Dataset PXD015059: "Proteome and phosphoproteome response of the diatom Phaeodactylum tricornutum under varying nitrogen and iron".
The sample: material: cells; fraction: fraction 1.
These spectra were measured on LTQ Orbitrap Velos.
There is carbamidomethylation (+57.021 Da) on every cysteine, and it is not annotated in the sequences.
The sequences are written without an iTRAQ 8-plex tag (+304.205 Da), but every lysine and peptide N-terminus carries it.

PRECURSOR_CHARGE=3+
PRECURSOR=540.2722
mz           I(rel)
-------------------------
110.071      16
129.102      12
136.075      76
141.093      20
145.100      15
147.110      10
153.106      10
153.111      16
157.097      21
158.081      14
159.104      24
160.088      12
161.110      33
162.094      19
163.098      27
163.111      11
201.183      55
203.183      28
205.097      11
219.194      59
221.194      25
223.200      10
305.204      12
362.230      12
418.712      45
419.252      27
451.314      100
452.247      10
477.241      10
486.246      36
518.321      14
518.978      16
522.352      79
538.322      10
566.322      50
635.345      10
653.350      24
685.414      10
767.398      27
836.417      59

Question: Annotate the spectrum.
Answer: 136.08 -> imm Y; 205.10 -> internal-GF; 362.23 -> b1; 419.25 -> b2; 451.31 -> y1; 522.35 -> y2; 538.32 -> a3; 566.32 -> b3; 635.35 -> b4-H2O; 653.35 -> b4; 685.41 -> y3; 767.40 -> b5; 836.42 -> b6-H3PO4

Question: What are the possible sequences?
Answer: GGFSNS[Phospho]YAK
Match probability: 95%

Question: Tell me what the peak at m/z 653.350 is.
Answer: The annotation at m/z 653.350 is b4, which stands for the first 4 residues (GGFS), charge 1+.

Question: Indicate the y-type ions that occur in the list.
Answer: y1, y2 and y3.